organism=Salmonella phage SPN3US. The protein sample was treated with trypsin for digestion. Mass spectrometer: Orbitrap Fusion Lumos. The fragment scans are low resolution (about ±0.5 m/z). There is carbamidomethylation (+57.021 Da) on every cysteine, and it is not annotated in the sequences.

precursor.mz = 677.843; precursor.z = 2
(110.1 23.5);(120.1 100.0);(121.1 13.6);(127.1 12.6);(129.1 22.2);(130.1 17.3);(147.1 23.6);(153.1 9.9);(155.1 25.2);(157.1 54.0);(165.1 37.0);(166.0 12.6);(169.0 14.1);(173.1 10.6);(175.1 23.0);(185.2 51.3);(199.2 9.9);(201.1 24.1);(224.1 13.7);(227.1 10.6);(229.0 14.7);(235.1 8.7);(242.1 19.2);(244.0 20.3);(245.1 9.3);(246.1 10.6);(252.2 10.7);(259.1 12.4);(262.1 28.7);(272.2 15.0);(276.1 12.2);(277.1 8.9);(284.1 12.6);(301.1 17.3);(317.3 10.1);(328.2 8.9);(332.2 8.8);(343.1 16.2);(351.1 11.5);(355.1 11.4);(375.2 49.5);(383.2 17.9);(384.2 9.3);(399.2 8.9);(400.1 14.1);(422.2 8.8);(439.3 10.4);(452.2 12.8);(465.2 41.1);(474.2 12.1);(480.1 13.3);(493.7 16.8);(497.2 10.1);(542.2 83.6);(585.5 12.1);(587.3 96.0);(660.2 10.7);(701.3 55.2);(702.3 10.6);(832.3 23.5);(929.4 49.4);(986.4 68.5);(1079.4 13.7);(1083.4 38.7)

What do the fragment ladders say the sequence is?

Precursor m/z 677.843 at 2+ works out to 1353.671 Da neutral mass.

Take water plus a proton (19.018) as the start and read the y series from the C-terminus:
y1 175.1: +156.1 = R
y2 262.1: +87.0 = S
y3 375.2: +113.1 = L/I
y5 587.3: +212.1 = a gap, perhaps D + P, or L/I + V
y6 701.3: +114.0 = N
y7 832.3: +131.0 = M
y8 929.4: +97.1 = P
y9 986.4: +57.0 = G
y10 1083.4: +97.0 = P
From the end of the y ladder to the whole peptide (MH+): 271.3 = a gap, perhaps D + R

b ladder from the N-terminus, baseline proton = 1.007:
b2 185.2: +184.2 = a gap, perhaps A + L/I, or P + S
b3 272.2: +87.0 = S

These steps get as far as [gap 184.2]SPGPMN[gap 212.1]LSR, leaving the gaps open. Mass does not tell L from I, so L stands for either.

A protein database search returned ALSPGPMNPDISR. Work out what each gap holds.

Gap 184.2 -> AL (184.121)
Gap 212.1 -> PD (212.080)
Its calculated mass is 1353.671 Da, and the precursor gives 1353.671.

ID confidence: very strong, 99%
Fragment matches:
m/z 157.1: a2 or y1-18
m/z 175.1: y1
m/z 185.2: b2
m/z 244.0: a3 or y2-18
m/z 262.1: y2
m/z 272.2: b3
m/z 351.1: b4-18 or y6^2
m/z 375.2: y3
m/z 465.2: y8^2
m/z 493.7: y9^2
m/z 542.2: y10^2
m/z 587.3: y5
m/z 701.3: y6
m/z 702.3: y6 isotope
m/z 832.3: y7
m/z 929.4: y8
m/z 986.4: y9
m/z 1083.4: y10